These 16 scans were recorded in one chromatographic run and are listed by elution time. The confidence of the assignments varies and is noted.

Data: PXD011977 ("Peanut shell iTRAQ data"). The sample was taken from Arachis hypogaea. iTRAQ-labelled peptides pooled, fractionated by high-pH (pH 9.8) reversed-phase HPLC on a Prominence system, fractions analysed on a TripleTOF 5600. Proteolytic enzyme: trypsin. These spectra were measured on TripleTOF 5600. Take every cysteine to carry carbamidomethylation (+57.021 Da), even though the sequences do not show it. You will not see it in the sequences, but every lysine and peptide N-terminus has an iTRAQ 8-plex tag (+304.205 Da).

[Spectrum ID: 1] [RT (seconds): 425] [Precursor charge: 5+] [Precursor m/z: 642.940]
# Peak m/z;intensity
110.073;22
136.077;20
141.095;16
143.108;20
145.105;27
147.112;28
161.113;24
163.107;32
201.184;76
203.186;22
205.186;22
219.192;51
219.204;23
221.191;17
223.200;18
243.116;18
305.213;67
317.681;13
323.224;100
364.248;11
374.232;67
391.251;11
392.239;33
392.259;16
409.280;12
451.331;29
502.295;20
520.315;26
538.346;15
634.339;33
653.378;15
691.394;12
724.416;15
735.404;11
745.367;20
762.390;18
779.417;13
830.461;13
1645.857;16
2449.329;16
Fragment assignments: none
Leading candidate: none found

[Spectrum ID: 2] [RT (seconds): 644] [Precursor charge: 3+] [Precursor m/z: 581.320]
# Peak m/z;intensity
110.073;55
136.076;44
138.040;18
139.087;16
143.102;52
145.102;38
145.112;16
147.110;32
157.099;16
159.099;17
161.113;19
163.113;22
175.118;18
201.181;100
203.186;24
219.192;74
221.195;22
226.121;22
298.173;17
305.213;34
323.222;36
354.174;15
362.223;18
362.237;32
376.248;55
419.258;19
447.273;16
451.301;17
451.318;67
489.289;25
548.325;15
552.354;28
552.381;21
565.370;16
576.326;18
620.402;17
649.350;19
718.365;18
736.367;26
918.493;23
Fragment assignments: y1 +K 451.318, y2 +N 565.370, y5(2+) +SQI 447.273, b1 +A 376.248, b4 +TGD 649.350, b5 +S 736.367, y2-NH3 548.325, b5-H2O 718.365, b7-H2O 918.493, whole tag 305.213
Leading candidate: ATGDSLSQINK (confidence 85%)

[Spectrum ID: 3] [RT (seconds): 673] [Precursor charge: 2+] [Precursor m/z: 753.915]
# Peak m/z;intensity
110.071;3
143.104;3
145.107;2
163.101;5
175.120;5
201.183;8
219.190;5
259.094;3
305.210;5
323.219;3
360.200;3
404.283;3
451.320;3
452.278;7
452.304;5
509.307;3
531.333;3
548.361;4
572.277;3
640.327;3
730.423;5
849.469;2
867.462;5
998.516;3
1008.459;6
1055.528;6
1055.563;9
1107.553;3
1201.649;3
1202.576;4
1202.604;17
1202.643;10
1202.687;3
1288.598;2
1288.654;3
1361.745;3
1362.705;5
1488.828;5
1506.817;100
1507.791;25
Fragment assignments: y1 +R 175.120, y5 531.333, y7 +AQ 730.423, y8 +H 867.462, y9 +M 998.516, y10 +G 1055.528, b1 +F 452.278, b2 +G 509.307, y8-H2O 849.469, parent 1506.817, imm. H 110.071
Leading candidate: FGMHAQVGTVR (confidence 90%)

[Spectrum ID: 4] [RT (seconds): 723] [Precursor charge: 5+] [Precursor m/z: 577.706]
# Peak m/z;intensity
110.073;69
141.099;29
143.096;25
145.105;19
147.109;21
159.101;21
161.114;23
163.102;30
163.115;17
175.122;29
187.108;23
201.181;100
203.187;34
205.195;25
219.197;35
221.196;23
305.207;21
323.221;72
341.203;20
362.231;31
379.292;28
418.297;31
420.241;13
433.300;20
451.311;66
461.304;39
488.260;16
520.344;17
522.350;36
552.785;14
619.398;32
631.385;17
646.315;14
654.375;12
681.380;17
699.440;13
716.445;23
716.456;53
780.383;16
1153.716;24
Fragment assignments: none
Leading candidate: unassigned

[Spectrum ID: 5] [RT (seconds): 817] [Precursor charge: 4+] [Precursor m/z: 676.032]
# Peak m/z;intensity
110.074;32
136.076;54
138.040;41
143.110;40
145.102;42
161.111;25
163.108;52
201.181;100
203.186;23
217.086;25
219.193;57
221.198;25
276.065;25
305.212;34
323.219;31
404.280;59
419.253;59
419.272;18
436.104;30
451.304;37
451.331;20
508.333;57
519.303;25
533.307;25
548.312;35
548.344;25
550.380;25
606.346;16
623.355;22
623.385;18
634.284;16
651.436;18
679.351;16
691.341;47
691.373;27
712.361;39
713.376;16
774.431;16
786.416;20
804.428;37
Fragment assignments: y2 +GK 508.333, y3 +D 623.355, y4 +Y 786.416, b1 +V 404.280, y3-NH3 606.346, imm. Y 136.076, whole tag 305.212
Leading candidate: VNDGICDCCDGTDEYDGK (confidence 60%)

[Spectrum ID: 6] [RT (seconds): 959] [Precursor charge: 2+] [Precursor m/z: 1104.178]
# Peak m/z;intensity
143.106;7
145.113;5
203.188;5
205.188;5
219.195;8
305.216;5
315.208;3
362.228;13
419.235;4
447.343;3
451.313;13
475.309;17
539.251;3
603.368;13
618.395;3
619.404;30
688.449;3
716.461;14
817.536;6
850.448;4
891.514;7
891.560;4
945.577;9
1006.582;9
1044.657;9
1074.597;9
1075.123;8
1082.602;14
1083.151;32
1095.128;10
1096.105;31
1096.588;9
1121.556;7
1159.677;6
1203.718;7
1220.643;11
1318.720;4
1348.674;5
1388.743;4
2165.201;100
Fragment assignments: none
Leading candidate: none found

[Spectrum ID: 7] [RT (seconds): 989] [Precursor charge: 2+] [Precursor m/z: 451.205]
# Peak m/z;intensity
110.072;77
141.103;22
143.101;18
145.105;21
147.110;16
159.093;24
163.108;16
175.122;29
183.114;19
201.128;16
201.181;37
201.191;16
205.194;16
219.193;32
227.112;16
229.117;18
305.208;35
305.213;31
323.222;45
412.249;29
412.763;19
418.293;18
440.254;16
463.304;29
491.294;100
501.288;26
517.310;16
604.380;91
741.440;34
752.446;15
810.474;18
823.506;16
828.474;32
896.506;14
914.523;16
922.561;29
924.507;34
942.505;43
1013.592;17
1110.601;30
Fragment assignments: none
Leading candidate: no reliable match

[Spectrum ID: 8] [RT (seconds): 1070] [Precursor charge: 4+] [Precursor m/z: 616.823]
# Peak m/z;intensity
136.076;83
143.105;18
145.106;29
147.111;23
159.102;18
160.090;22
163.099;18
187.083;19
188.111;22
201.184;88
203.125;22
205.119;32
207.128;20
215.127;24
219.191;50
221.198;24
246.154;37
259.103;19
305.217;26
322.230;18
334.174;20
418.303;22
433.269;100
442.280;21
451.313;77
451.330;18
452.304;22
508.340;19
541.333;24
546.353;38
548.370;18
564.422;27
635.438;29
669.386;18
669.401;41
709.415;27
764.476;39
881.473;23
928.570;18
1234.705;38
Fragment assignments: y1 +K 451.313, y3 +AL 635.438, y4 +E 764.476, b1 +H 442.280, b2 +V 541.333, b3 +Q 669.401, imm. Y 136.076
Leading candidate: HVQPEVNVDQSYEALK (confidence 90%)

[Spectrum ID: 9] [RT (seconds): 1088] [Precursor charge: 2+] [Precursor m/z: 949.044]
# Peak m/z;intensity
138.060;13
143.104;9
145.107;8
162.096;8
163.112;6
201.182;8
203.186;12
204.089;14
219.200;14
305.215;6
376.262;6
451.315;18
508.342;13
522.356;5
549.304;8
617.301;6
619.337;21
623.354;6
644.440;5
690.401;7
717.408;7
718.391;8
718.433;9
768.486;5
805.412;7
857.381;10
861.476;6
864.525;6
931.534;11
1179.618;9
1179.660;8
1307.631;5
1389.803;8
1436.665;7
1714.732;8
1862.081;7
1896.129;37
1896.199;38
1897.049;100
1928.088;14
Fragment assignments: y1 +K 451.315, y2 +A 522.356, y4 +VF 768.486, y8 1179.660, b3 +ENA 619.337, b4 +V 718.391, a4 690.401, parent 1897.049
Leading candidate: ENAVPAQDVFAK (confidence 75%)

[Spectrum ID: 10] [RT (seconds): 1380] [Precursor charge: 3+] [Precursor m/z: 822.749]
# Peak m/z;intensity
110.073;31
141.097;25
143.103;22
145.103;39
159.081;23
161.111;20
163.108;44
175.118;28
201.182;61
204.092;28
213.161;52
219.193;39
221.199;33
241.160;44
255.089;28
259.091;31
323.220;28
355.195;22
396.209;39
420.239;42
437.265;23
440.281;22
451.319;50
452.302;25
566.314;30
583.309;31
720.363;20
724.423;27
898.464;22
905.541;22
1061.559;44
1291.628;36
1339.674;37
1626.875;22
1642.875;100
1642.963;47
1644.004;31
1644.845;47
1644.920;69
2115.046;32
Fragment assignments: b1 +D 420.239, b2 +Y 583.309, b3 +H 720.363, b4(2+) +A 396.209, imm. H 110.073
Leading candidate: DYHAWASGDTSREPLGTGEI (confidence 60%)

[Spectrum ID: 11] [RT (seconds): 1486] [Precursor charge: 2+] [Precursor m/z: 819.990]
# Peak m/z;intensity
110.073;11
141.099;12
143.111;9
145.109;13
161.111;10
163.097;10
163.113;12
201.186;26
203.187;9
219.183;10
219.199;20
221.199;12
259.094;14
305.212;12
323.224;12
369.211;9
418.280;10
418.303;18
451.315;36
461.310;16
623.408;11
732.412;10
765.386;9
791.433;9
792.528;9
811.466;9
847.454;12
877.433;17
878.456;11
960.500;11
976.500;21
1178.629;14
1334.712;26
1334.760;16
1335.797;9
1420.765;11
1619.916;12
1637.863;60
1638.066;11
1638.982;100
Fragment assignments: y1 +K 451.315, y4 +LLD 792.528, b2 +GV 461.310, b5 +GVD 732.412, b6 +D 847.454, parent-NH3(2+) 811.466
Leading candidate: GVGVDDLLDK (confidence 60%)

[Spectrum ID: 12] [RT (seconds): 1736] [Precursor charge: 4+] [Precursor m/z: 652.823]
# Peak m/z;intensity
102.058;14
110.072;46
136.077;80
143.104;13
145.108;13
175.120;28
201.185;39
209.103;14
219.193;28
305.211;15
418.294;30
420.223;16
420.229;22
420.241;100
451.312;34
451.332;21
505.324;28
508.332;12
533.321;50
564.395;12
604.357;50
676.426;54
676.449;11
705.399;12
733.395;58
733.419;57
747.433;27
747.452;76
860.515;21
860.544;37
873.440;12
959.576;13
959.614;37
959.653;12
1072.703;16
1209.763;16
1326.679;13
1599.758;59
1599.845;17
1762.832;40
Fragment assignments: y1 +R 175.120, y6(2+) 420.229, y11 1326.679, y14 +GSE 1599.758, y15 +Y 1762.832, b1 +D 420.241, b2 +I 533.321, b3 +A 604.357, b4 +E 733.395, a2 505.324, imm. H 110.072, imm. Y 136.077, whole tag 305.211
Leading candidate: DIAELYGSESSLEAIEEHRR (confidence 90%)

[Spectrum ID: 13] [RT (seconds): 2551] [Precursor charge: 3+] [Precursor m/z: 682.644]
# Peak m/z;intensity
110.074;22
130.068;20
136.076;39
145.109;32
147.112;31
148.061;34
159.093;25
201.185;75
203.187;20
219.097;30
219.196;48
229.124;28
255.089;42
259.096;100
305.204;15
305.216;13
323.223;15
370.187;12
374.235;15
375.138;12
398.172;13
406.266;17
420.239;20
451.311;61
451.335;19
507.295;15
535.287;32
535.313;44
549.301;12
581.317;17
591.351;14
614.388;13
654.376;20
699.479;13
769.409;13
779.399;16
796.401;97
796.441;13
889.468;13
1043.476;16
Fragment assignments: y1 +E 148.061, y2 +A 219.097, b1 +T 406.266, b2 +E 535.313, b4 +FN 796.401, b4-NH3 779.399, a3 654.376, imm. Y 136.076, imm. W 159.093, whole tag 305.216
Leading candidate: TEFNPWQYDNLDAE (confidence 40%)

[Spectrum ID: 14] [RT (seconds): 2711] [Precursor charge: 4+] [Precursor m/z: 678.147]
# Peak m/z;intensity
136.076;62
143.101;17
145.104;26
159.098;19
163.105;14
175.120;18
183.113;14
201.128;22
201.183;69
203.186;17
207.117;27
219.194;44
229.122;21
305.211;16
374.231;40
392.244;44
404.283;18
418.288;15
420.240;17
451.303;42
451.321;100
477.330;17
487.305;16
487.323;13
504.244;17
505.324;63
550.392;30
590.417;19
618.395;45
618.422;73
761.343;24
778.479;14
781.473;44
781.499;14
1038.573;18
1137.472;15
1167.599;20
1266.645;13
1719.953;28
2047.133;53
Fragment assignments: y1 +K 451.321, y2 +V 550.392, b1 +S 392.244, b2 +L 505.324, b3 +L 618.422, b4 +Y 781.473, b13 1719.953, b16 +LVD 2047.133, b2-H2O 487.323, a2 477.330, a3 590.417, imm. Y 136.076, whole tag 305.211
Leading candidate: SLLYVETADRPGLLVDLVK (confidence 90%)

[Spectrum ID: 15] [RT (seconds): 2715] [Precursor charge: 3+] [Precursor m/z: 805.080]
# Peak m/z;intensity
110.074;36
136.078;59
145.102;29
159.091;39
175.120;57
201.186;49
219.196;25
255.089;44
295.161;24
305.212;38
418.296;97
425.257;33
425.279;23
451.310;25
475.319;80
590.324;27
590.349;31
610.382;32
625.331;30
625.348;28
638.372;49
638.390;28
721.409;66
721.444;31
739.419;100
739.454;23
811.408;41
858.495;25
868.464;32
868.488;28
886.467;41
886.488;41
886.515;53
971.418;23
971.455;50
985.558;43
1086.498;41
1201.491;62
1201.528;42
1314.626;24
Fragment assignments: y1 +R 175.120, y3 +LH 425.257, y5 +AE 625.348, y6 +W 811.408, y7 +C 971.455, y8 +D 1086.498, y9 +D 1201.491, b1 +L 418.296, b2 +G 475.319, b3 +Y 638.390, b4 +T 739.419, b5 +F 886.488, b6 +V 985.558, b4-H2O 721.409, b5-H2O 868.488, a3 610.382, a5 858.495, imm. Y 136.078, imm. W 159.091, whole tag 305.212
Leading candidate: LGYTFVNIDDCWAELHR (confidence 99%)

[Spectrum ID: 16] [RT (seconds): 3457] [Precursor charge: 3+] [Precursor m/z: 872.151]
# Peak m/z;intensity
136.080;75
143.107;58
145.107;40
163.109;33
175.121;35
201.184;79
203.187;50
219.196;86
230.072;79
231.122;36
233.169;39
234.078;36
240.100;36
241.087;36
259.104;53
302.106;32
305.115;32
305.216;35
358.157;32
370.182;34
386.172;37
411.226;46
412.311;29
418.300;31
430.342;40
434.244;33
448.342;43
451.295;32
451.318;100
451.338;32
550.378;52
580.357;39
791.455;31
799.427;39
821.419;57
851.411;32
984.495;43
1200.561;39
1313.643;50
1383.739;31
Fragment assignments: none
Leading candidate: no confident match